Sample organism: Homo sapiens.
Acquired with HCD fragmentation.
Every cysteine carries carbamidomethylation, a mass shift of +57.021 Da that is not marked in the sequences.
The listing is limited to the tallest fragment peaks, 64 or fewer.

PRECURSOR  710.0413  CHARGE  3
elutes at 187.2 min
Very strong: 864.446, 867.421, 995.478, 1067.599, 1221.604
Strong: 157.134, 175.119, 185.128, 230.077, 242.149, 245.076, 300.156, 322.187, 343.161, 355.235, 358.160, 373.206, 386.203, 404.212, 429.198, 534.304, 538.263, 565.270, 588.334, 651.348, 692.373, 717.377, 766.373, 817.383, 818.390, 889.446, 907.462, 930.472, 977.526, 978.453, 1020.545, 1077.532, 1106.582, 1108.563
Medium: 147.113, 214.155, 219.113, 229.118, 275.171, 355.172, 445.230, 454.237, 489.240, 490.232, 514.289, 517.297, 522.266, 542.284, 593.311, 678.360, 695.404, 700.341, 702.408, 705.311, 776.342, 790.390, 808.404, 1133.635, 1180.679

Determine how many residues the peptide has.
A total of 19 residues.

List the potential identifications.
1) ALAHEAVSQLLQTDLSEFR | confident

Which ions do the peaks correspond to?
y8: 995.478
y7: 867.421
b9: 907.462
a2: 157.134
b10: 1020.545
b9-18: 889.446
b7: 692.373
y5: 651.348
internal EAV: 300.156
y4: 538.263
b2: 185.128
y1: 175.119
y6: 766.373
internal AVSQ: 386.203
y2: 322.187
y8-17: 978.453
internal QLL: 355.235
y9: 1108.563
b11: 1133.635
b9(2+): 454.237
y8-18(2+): 489.240
b9-18(2+): 445.230
b5: 522.266

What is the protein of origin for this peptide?
Protein phosphatase 1F (PPM1F, P49593), residues 78 to 96.